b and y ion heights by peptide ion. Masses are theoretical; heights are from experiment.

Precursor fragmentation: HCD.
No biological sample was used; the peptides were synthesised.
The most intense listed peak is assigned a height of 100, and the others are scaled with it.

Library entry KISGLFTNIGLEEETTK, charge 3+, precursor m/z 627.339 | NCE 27
147.113 2 y1
242.186 2 b2
248.160 3 y2
323.700 1 b6++
329.218 1 b3
349.208 6 y3
368.672 2 y6++
374.224 3 b7++
386.240 1 b4
425.214 5 y7++
431.245 5 b8++
453.724 2 y8++
478.251 6 y4
487.787 4 b9++
499.324 11 b5
510.266 5 y9++
516.298 2 b10++
567.288 1 y10++
572.840 1 b11++
607.293 17 y5
617.812 1 y11++
637.361 1 b12++
646.392 12 b6
691.346 1 y12++
736.336 48 y6
747.440 8 b7
819.915 1 y15++
849.420 21 y7
861.483 52 b8
906.441 100 y8
974.567 8 b9
1019.526 8 y9
1031.588 13 b10
1133.568 3 y10
1144.672 2 b11
1234.616 1 y11
1273.715 1 b12

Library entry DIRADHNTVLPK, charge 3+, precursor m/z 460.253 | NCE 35
147.113 41 y1
229.118 3 b2
244.166 82 y2
286.145 2 b5++
354.675 26 b6++
357.250 12 y3
411.696 54 b7++
456.257 10 b4
462.220 100 b8++
511.754 26 b9++
557.366 5 y5
568.296 8 b10++
571.283 36 b5
671.409 9 y6
708.342 18 b6
822.385 5 b7

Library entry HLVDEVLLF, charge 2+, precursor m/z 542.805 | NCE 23
166.086 25 y1
251.150 1 b2
279.170 32 y2
347.182 4 b6++
350.219 1 b3
392.254 2 y3
403.724 34 b7++
460.266 12 b8++
465.246 1 b4
594.288 3 b5
693.357 37 b6
806.441 100 b7
919.525 25 b8

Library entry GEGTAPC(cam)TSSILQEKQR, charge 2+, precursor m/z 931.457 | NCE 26
175.119 3 y1
187.071 1 b2
244.093 3 b3
303.178 3 y2
345.140 1 b4
416.178 8 b5
431.272 6 y3
560.315 5 y4
673.261 1 b7
675.346 1 y11++
688.374 6 y5
723.872 100 y12++
759.391 22 y13++
774.309 1 b8
801.458 9 y6
809.914 5 y14++
838.425 24 y15++
861.341 1 b9
902.947 1 y16++
948.373 1 b10
1001.574 5 y8
1061.457 1 b11
1088.606 6 y9
1174.541 1 b12
1189.654 5 y10
1349.684 3 y11
1431.642 1 b14
1446.737 36 y12
1517.774 1 y13

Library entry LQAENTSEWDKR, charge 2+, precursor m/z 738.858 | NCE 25
175.119 14 y1
242.150 69 b2
303.214 59 y2
313.187 27 b3
418.241 11 y3
442.230 11 b4
582.768 5 y9++
604.320 11 y4
618.286 68 y10++
657.320 6 b6
682.315 34 y11++
733.363 9 y5
820.395 20 y6
921.442 18 y7
1035.485 27 y8
1164.528 30 y9
1174.501 28 b10
1235.565 100 y10
1302.596 3 b11

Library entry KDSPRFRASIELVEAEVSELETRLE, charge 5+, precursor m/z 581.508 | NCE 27
148.060 35 y1
261.145 7 y2
380.714 10 y6++
417.246 9 y3
445.235 4 y7++
467.593 5 b12+++
488.751 4 y8++
500.616 12 b13+++
518.293 37 y4
543.630 25 b14+++
567.309 51 b15+++
610.323 100 b16+++
643.346 23 b17+++
644.344 8 b11++
647.336 67 y5
672.357 17 b18+++
700.886 8 b12++
715.371 7 b19+++
750.420 23 b13++
760.420 43 y6
814.941 30 b14++
850.460 36 b15++
889.463 11 y7
914.981 65 b16++
976.495 15 y8

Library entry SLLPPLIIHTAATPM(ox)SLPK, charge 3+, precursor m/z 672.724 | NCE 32
147.113 5 y1
201.123 100 b2
244.166 57 y2
314.207 16 b3
344.689 4 y6++
357.250 4 y3
395.212 1 y7++
411.260 1 b4
444.282 3 y4
585.303 4 y11++
591.317 1 y5
641.845 3 y12++
688.370 21 y6
698.387 4 y13++
754.929 4 y14++
789.417 8 y7
803.455 30 y15++
830.461 1 b16++
851.982 88 y16++
860.455 13 y8
908.524 5 y17++
931.492 10 y9
1032.539 13 y10
1169.598 11 y11
1282.682 5 y12
1395.766 4 y13
1508.850 1 y14
1605.903 1 y15

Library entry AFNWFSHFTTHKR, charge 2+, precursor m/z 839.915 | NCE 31
175.119 55 y1
219.113 22 b2
303.214 21 y2
333.156 63 b3
440.273 15 y3
463.751 8 y7++
507.267 5 y8++
519.235 17 b4
541.320 19 y4
580.802 20 y9++
642.368 28 y5
666.303 6 b5
673.841 20 y10++
730.863 40 y11++
753.336 5 b6
789.437 50 y6
804.397 24 y12++
890.394 10 b7
926.495 49 y7
1013.528 100 y8
1037.463 9 b8
1160.596 66 y9
1346.675 15 y10
1460.718 11 y11
1504.712 9 b12

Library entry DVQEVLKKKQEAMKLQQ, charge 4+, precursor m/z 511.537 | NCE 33
147.076 100 y1
215.103 39 b2
275.135 9 y2
343.161 6 b3
388.219 5 y3
466.265 4 b12+++
491.625 12 y12+++
516.314 11 y4
524.648 14 y13+++
552.298 17 y9++
567.662 33 y14+++
590.338 9 b15+++
598.854 6 b10++
610.349 90 y15+++
616.345 16 y10++
643.371 19 y16+++
647.354 28 y5
680.392 28 y11++
718.392 18 y6
736.935 28 y12++
764.414 6 b13++
786.469 36 y13++
847.434 13 y7
850.990 14 y14++

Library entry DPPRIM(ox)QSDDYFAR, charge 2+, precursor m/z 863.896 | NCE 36
175.119 47 y1
213.087 1 b2
246.156 6 y2
393.224 6 y3
528.743 6 b9++
556.288 100 y4
671.315 48 y5
709.330 6 y11++
726.360 17 b6
757.856 3 y12++
786.342 2 y6
806.383 93 y13++
873.374 5 y7
941.451 9 b8
1001.432 7 y8
1056.478 11 b9

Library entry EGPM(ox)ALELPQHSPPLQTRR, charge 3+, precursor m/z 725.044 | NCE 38
175.119 85 y1
187.071 8 b2
284.124 12 b3
434.262 40 y7++
477.778 20 y8++
546.307 17 y9++
658.863 100 y11++
715.405 49 y12++
779.926 62 y13++
836.468 58 y14++
867.516 40 y7
871.987 60 y15++
954.548 21 y8